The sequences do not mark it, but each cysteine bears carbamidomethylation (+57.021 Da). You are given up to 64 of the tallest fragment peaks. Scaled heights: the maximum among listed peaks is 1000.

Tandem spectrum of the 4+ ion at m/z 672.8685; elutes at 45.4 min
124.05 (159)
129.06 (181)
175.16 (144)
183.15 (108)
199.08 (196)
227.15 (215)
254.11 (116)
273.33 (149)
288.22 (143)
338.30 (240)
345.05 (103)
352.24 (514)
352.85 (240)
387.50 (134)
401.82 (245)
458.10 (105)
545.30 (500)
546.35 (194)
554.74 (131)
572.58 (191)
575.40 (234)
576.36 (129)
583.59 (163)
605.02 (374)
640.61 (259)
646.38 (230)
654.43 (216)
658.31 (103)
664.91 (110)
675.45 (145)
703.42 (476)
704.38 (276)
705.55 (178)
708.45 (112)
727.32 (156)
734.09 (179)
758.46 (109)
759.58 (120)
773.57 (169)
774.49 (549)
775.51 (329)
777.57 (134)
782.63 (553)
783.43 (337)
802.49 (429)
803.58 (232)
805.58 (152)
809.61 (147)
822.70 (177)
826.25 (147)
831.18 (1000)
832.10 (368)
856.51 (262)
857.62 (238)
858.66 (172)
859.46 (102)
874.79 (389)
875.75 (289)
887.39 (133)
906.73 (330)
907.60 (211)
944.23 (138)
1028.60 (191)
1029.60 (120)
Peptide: RPHIAQVPEPPPKVANTPLTPASDR, 99%
Modifications: none
Formula: C119H194N36O35
Theoretical neutral mass: 2687.4507 Da
Error: -2.2 ppm
Matched intensity: 46%
Bonds covered: 13 of 24
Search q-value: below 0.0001
Taxon: Mus musculus
Observed mass: 2687.445 Da
Residues whose order the peaks leave open: R1-P2, H3-A5, P8-E9, P12-A15, N16-T17, P21-D24
Identified fragments: 129.06 [a(1)] | 175.16 [y(1)] | 254.11 [b(2)] | 273.33 [y(5) 2+] | 288.22 [b(5) 2+] | 352.24 [b(6) 2+] | 401.82 [b(7) 2+] | 545.30 [y(5)] | 546.35 [y(5) iso1] | 575.40 [b(5)] | 646.38 [y(6)] | 675.45 [a(6)] | 703.42 [b(6)] | 704.38 [b(6) iso1] | 734.09 [y(14) 2+] | 759.58 [y(7)] | 782.63 [y(15) 2+] | 802.49 [b(7)] | 803.58 [b(7) iso1] | 809.61 [b(15) 2+] | 831.18 [y(16) 2+] | 856.51 [y(8)] | 944.23 [y(18) 2+] | 1028.60 [b(9)] | 1029.60 [b(9) iso1]

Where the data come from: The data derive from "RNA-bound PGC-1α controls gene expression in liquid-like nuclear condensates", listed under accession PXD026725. Source organism: Mus musculus. Enzymatic digestion was performed using trypsin. The fragment scans are low resolution (about ±0.5 m/z).